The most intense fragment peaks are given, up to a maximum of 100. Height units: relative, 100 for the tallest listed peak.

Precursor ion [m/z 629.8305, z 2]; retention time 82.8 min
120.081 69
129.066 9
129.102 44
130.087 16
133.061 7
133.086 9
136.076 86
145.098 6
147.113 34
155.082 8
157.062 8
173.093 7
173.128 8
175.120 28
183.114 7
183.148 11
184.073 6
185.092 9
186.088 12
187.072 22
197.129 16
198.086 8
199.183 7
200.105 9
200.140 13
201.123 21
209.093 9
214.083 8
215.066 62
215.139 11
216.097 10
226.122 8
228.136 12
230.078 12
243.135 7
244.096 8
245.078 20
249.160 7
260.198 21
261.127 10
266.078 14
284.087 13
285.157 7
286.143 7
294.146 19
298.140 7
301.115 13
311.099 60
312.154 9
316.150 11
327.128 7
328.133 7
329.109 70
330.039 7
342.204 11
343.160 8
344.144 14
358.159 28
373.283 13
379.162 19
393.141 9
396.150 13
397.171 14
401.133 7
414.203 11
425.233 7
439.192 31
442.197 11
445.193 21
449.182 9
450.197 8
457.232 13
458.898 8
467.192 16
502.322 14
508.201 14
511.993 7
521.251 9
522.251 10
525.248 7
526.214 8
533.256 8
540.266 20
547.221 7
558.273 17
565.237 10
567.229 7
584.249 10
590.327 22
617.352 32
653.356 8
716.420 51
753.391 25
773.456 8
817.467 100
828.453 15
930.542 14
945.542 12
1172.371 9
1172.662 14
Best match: (fo)-DANITVDELIK
Confidence in the match: 0.80
Alternative assignments: none found
Observed mass: 1257.646 Da
Fragment matches: 817.467 y7 | 329.109 b3 | 215.066 b2 | 311.099 b3-H2O | 716.420 y6 | 129.102 y1-H2O | 147.113 y1 | 617.352 y5 | 358.159 internal DEL | 187.072 a2 | 445.193 internal TVDE | 260.198 y2 | 130.087 y1-NH3 | 502.322 y4 | 930.542 y8 | 344.144 internal VDE | 301.115 a3 | 373.283 y3 | 457.232 internal VDEL | 316.150 internal TVD | 442.197 b4 | 526.214 b5-NH3 | 298.140 internal TVD-H2O

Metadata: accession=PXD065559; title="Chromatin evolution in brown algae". Conditions of this sample: organism: Undaria pinnatifida; medium: Provasoli enriched seawater; extract: acid-extracted histones, in-gel trypsin digest; method: Orbitrap Astral, data-dependent acquisition. Cleavage enzyme: trypsin. Peptide fragmentation: HCD.